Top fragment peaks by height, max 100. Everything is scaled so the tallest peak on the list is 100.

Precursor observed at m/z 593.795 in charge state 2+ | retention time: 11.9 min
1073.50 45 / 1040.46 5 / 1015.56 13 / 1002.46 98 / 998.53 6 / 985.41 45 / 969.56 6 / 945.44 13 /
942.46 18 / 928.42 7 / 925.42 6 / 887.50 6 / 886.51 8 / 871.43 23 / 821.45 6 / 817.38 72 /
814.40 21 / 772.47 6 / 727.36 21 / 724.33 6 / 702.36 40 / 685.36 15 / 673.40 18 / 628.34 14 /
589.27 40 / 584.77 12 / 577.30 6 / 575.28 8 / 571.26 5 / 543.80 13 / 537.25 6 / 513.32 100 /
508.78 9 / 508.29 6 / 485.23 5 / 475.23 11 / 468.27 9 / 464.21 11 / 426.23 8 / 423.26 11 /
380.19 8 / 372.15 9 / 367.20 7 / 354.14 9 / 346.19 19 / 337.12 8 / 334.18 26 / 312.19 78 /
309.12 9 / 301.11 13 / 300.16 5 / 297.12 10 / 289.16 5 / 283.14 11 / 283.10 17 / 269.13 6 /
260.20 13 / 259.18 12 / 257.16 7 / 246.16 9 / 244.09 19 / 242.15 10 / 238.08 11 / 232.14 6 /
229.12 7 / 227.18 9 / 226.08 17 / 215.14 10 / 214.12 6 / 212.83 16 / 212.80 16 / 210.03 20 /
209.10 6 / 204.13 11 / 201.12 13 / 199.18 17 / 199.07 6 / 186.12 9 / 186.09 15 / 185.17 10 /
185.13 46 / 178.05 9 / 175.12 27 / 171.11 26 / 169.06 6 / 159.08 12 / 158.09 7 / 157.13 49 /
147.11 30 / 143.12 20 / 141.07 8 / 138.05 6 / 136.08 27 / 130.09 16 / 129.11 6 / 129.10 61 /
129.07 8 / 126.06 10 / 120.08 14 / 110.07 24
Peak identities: 1002.46 [y(9)], 817.38 [y(7)], 157.13 [a(2)], 185.13 [b(2)], 1073.50 [y(10)], 702.36 [y(6)], 589.27 [y(5)], 175.12 [y(1)], 346.19 [y(3)], 945.44 [y(8)], 301.11 [internal GQD], 464.21 [y(8)-H2O^2], 475.23 [y(4)], 242.15 [b(3)], 372.15 [internal AGQD], 158.09 [y(1)-NH3], 928.42 [y(8)-NH3], 129.11 [immonium R], 537.25 [y(10)^2], 571.26 [y(5)-H2O], 485.23 [b(5)]
Top candidate: IAGQDLNEGNR
Estimated confidence: very strong
Calculated mass: 1185.5738 Da
Explained intensity: 32%
Bonds covered: 9 of 10
Taxon: Danio rerio
Measured neutral mass: 1185.575 Da
Termini: one end was not made by the enzyme

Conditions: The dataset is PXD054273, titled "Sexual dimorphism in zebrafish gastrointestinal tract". In terms of species, the sample is from Danio rerio. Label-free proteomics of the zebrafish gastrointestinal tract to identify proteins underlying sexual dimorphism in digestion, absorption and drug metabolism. The sample: material: gastrointestinal tract. The proteins underwent trypsin digestion. Fragmentation: HCD; instrument: Q Exactive HF.